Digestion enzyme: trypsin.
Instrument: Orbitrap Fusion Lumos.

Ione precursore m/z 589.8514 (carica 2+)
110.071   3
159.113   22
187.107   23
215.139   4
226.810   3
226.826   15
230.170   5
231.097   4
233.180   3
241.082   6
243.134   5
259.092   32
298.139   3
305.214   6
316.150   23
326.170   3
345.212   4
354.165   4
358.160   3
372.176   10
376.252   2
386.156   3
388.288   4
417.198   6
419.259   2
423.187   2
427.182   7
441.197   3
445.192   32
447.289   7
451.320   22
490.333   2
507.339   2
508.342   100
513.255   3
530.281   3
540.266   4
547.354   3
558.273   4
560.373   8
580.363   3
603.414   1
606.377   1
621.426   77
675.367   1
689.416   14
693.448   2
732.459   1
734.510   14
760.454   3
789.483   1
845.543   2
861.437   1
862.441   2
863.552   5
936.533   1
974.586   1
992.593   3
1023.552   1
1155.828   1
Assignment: SVEEILGK(tmtpro) - 0.99
Formula: C46[13C]7H92N10[15N]2O17
Theoretical neutral mass: 1177.6879 Da
Error: +0.3 ppm
Matched intensity: 80%
Observed mass: 1177.688 Da
Stretches of unproven order: S1-V2
Fragment ions: 159.113 is a2; 187.107 is b2; 215.139 is internal-EI-CO; 231.097 is internal-EE-CO; 241.082 is internal-EE-H2O; 243.134 is internal-EI; 259.092 is internal-EE; 298.139 is b3-H2O; 305.214 is tag ion; 316.150 is b3; 354.165 is internal-EEI-H2O; 358.160 is internal-VEE; 372.176 is internal-EEI; 417.198 is a4; 427.182 is b4-H2O; 445.192 is b4; 451.320 is y1; 490.333 is y2-H2O; 508.342 is y2; 530.281 is a5; 540.266 is b5-H2O; 558.273 is b5; 603.414 is y3-H2O; 621.426 is y3; 734.510 is y4; 845.543 is y5-H2O; 863.552 is y5; 974.586 is y6-H2O; 992.593 is y6